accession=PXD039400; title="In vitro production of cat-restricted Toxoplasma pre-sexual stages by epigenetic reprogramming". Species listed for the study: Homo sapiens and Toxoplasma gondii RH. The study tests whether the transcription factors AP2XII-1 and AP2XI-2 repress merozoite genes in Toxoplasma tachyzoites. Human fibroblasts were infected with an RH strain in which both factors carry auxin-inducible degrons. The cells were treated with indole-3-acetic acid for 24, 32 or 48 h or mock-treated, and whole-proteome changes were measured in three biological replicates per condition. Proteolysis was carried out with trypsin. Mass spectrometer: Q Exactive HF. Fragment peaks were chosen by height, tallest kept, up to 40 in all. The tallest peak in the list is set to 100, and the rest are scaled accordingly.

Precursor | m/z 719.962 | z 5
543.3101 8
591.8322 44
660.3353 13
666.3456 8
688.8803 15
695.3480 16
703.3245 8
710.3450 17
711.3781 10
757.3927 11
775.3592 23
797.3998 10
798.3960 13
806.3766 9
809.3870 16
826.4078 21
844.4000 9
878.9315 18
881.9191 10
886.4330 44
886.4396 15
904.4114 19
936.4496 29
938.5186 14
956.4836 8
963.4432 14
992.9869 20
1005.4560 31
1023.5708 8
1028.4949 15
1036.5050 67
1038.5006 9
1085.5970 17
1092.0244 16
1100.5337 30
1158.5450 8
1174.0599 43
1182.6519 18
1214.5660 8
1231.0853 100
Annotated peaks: 543.3101 [y4+], 666.3456 [y10++], 797.3998 [y12++], 878.9315 [y13++], 936.4496 [y14++], 992.9869 [y15++], 1036.5050 [y16++], 1100.5337 [y17++], 1174.0599 [y18++], 1231.0853 [y19++], 886.4330 [y21+++], 1038.5006 [y25+++], 826.4078 [b8+], 1092.0244 [y17-NH3++], 809.3870 [b8-NH3+]
Peptide call: AQIAVDNNIPVNFQSLDYFDRQEFVEMHKK
Confidence: 90%
Other possibilities: none found
Chemical formula: C161H243N43O49S; Bonds covered: 13 of 29; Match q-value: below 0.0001; Measured neutral mass: 3594.774 Da; Order not fixed by the main ion series: A1-V5, D6-N8, P10-V11, F19-D20, R21-E26, M27-K30